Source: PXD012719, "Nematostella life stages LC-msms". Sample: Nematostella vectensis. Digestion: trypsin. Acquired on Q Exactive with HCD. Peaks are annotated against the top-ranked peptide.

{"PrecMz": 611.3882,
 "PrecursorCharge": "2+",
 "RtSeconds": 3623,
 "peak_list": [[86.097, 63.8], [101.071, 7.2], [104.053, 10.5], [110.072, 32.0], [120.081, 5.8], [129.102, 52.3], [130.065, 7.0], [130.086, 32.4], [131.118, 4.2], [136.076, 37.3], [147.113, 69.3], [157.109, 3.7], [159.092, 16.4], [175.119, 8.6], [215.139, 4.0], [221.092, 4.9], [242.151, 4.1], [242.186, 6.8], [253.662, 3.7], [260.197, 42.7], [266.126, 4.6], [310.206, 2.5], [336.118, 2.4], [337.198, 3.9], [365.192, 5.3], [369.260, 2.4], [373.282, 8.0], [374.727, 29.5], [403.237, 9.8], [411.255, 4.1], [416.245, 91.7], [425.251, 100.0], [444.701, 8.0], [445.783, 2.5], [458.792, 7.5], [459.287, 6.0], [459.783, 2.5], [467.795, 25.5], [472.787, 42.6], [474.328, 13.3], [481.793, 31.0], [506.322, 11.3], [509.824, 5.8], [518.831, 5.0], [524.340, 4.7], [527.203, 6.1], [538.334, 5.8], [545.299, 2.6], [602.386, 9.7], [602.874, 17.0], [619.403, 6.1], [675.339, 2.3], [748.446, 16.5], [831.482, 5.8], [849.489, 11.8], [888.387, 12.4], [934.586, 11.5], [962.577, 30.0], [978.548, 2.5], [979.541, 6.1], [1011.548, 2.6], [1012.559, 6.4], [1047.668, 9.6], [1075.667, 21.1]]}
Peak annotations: y1 +K (147.113); y2 +L (260.197); y3 +L (373.282); y4 +T (474.328); b3 +RVI (369.260); b4 +H (506.322); b5 +L (619.403); b5^2 (310.206); b6 +E (748.446); b6^2 (374.727); b7 +T (849.489); b7^2 (425.251); b8 +L (962.577); b8^2 (481.793); b9 +L (1075.667); b9^2 (538.334); y1-H2O (129.102); y1-NH3 (130.086); y2-H2O (242.186); b7-H2O (831.482); b7-H2O^2 (416.245); b8-H2O^2 (472.787); a8 (934.586); a9 (1047.668); parent-H2O^2 (602.386); parent-NH3^2 (602.874); internal TL (215.139); immonium L/I (86.097); immonium H (110.072)
Suggested sequence: RVIHLETLLK
How sure: 99%
PTMs: none | Molecular formula: C56H100N16O14 | Error: +1.1 ppm | Explained intensity: 76% | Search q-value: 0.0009 | Neutral mass: 1220.762 Da | Order taken from the database: R1-I3